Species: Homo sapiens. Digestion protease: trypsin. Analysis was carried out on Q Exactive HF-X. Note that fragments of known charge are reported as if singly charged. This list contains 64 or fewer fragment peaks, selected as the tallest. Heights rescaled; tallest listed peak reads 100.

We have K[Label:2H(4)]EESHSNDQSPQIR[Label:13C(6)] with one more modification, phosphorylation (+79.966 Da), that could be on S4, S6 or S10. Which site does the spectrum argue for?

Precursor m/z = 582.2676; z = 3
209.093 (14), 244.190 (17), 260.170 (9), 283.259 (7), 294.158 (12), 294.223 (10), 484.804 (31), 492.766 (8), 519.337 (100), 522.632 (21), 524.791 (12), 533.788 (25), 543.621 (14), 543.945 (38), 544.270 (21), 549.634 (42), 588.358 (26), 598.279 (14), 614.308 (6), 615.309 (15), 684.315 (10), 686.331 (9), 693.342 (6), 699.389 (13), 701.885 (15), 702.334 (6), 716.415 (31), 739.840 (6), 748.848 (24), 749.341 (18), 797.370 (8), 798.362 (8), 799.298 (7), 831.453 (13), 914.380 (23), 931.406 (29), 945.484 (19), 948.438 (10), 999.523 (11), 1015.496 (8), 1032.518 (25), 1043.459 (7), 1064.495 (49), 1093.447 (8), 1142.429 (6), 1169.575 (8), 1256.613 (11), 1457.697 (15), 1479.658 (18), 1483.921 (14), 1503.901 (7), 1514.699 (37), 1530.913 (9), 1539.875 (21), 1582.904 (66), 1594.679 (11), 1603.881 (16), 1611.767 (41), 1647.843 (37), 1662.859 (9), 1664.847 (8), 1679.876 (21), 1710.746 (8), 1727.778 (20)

Placement on S10 fits y5 at 686.331, b8 at 931.406 and y8 at 1043.459; placement on S6 does not. b5 at 615.309, y5 at 686.331 and b8 at 931.406 will fit S10 but will not fit S4. Position of the modification: S10. Written out: K[Label:2H(4)]EESHSNDQS[Phospho]PQIR[Label:13C(6)].

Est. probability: 0.99
Annotation:
mz,ion
519.337,y4
1514.699,y13-H3PO4
716.415,y6-H3PO4
931.406,b8
588.358,y5-H3PO4
1032.518,y9-H3PO4
914.380,b8-NH3
945.484,y8-H3PO4
615.309,b5
598.279,b5-NH3
1256.613,y11-H3PO4
684.315,b6-H2O
294.223,y2
260.170,y4++
686.331,y5
798.362,b7-H2O
1169.575,y10-H3PO4
797.370,y6-NH3
1043.459,y8
702.334,b6